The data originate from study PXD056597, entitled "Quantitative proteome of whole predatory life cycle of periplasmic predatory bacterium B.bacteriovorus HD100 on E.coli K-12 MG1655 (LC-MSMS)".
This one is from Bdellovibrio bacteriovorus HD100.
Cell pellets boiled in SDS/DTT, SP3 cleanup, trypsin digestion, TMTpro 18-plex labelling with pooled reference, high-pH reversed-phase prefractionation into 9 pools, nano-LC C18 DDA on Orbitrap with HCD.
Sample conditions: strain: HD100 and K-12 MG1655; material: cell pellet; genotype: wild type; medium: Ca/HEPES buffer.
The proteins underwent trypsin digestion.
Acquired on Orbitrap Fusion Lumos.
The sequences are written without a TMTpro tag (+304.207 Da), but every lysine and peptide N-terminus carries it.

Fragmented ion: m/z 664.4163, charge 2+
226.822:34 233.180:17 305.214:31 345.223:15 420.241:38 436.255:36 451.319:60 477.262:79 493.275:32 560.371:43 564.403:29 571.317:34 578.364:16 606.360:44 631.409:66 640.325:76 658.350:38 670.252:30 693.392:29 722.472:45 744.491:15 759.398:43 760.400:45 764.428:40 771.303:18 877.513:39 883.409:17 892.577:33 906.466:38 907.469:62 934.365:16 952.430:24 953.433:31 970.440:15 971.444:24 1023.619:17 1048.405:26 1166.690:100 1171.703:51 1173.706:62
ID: MGISALK
Chance of being right: 99%
Elemental formula: C47[13C]14H108N10[15N]4O15S
Calculated monoisotopic mass: 1326.8190 Da
Organism: Bdellovibrio bacteriovorus
Precursor neutral mass: 1326.818 Da
What each peak is: 305.214 tag ion, 436.255 b1, 451.319 y1, 493.275 b2, 564.403 y2, 578.364 a3, 606.360 b3, 693.392 b4, 722.472 y4, 764.428 b5, 877.513 b6, 892.577 y6